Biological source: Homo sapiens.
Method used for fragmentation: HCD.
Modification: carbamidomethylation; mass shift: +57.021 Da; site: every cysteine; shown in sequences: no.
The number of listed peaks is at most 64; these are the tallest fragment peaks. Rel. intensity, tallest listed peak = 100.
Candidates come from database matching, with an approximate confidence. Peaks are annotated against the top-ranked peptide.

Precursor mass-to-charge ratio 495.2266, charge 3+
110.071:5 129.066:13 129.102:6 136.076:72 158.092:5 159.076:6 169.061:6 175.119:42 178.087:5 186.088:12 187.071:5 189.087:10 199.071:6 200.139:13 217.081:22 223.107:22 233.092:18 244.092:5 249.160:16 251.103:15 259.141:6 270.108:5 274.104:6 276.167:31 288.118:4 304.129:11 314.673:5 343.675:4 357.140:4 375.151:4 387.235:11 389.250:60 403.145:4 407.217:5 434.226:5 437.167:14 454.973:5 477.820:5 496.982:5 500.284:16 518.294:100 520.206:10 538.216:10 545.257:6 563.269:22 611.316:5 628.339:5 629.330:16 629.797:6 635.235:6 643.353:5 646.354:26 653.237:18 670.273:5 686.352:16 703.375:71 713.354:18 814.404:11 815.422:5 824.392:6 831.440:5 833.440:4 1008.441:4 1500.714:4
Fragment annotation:
- y1, 175.119
- y2, 276.167
- y3, 389.250
- y4, 518.294
- y5, 646.354
- y6, 703.375
- y7, 831.440
- b2, 251.103
- b4, 437.167
- b5, 538.216
- b6, 653.237
- y1-NH3, 158.092
- y2-NH3, 259.141
- y4-H2O, 500.284
- y5-H2O, 628.339
- y5-NH3, 629.330
- y5-H2O(2+), 314.673
- y6-NH3, 686.352
- y6-NH3(2+), 343.675
- y7-NH3, 814.404
- y7-H2O(2+), 407.217
- b2-H2O, 233.092
- b3-H2O, 304.129
- b5-H2O, 520.206
- b6-H2O, 635.235
- a2, 223.107
- SA internal, 159.076
- QG internal, 186.088
- AD internal, 187.071
- DT-CO internal, 189.087
- DT-H2O internal, 199.071
- DT internal, 217.081
- DQ internal, 244.092
- ADT-H2O internal, 270.108
- SAD internal, 274.104
- ADT internal, 288.118
- SADT internal, 375.151
- ADTD internal, 403.145
- imm Y, 136.076
First choice: YSADTDQGQELTR [firm, 99%]
Precursor mass error: -0.5 ppm
Protein match: Uroplakin-1a (UPK1A, O00322)
Residues: 136-148
Protein's organism: Homo sapiens
Observed mass: 1482.658 Da
Stretches of unproven order: Y1-S2, A3-D4